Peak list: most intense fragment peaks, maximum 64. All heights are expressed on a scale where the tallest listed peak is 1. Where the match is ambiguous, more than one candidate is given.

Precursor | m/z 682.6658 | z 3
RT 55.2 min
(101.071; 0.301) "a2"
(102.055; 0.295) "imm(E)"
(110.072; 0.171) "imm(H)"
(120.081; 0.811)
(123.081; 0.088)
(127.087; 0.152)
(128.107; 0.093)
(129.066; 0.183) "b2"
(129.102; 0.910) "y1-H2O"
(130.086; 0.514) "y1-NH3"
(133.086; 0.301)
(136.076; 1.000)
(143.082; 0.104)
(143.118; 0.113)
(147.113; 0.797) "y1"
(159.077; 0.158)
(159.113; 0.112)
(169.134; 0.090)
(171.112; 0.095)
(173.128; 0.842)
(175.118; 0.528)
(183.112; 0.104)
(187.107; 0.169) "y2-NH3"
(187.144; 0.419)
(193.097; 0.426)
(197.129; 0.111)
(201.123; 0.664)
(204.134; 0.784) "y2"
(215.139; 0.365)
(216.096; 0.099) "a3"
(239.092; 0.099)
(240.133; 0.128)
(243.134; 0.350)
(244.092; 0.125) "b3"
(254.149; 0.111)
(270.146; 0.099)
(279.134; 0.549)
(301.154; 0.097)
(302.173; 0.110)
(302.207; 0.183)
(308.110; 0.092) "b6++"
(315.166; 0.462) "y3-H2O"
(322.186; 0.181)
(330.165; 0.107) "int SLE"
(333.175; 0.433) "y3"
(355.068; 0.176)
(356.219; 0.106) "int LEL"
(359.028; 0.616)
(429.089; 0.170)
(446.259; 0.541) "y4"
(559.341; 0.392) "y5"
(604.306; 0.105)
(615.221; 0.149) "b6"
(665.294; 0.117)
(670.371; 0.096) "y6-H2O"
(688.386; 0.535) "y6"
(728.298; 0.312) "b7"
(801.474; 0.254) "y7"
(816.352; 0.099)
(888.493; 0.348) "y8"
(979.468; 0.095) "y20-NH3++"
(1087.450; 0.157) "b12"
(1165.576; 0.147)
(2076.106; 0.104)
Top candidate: AGDM[Oxidation]SHISTGGGASLELLEGK
Estimated probability: 0.99
Elemental formula: C84H140N24O33S | Calculated mass: 2044.9735 Da | Error: +1.0 ppm | Share of listed intensity explained: 46% | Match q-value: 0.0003 | Measured neutral mass: 2044.976 Da | Stretches of unproven order: A1-G2, M4-H6, S8-G12

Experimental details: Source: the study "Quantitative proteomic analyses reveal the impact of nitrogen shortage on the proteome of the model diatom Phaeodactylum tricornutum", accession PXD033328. The sample was taken from Phaeodactylum tricornutum. Experimental condition: strain: Pt1 CCMP2561; material: cells; time: 7 days. Digestion enzyme: trypsin. Instrument: Q Exactive HF (fragmentation by HCD).